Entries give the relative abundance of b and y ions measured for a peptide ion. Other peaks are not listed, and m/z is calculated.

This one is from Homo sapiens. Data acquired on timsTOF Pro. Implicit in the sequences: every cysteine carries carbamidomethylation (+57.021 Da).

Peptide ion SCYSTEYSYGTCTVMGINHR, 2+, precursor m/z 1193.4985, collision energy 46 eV
426.221 52 y3;
539.305 53 y4;
596.326 53 y5;
727.367 82 y6;
728.256 86 b6;
826.435 100 y7;
891.319 23 b7;
1245.583 45 y11;
1299.483 100 b11;
1408.646 51 y12

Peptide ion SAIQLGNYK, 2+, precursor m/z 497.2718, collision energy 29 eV
310.176 39 y2;
481.241 27 y4;
594.325 100 y5;
722.383 52 y6;
835.467 31 y7

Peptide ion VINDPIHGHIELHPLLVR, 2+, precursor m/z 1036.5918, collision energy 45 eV
597.408 85 y5;
652.366 84 b6;
734.467 100 y6;
789.425 59 b7;
846.447 71 b8;
847.551 63 y7;
1089.678 60 y9;
1283.758 46 y11

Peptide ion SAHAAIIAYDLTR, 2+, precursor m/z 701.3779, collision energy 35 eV
504.278 100 y4;
735.415 40 b8;
738.378 69 y6;
851.462 27 y7;
1035.583 66 y9

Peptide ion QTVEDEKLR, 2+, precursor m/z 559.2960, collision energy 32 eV
329.182 56 b3;
416.298 64 y3;
545.341 79 y4;
660.367 41 y5;
702.294 62 b6;
789.410 100 y6;
830.389 30 b7;
888.479 44 y7;
989.526 52 y8

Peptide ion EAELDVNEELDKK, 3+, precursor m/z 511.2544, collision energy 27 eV
275.208 67 y2;
390.235 62 y3;
438.227 72 y7^2+;
443.214 39 b4;
487.761 95 y8^2+;
503.319 84 y4;
545.275 94 y9^2+;
558.241 93 b5;
601.817 83 y10^2+;
632.361 100 y5;
657.309 91 b6;
666.338 57 y11^2+;
701.857 89 y12^2+;
761.404 57 y6;
875.447 77 y7;
974.515 74 y8;
1089.542 34 y9

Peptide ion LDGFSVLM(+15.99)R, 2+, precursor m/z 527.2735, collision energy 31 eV
520.240 53 b5;
621.339 100 y5;
732.393 33 b7;
768.407 29 y6;
825.429 33 y7;
940.456 88 y8

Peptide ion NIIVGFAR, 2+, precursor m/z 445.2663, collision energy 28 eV
341.218 35 b3;
450.246 100 y4;
549.314 76 y5;
662.398 68 y6;
775.482 23 y7

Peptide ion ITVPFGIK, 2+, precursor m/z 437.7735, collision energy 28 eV
314.207 43 b3;
317.218 63 y3;
464.287 60 y4;
561.340 64 y5;
660.408 100 y6;
761.456 51 y7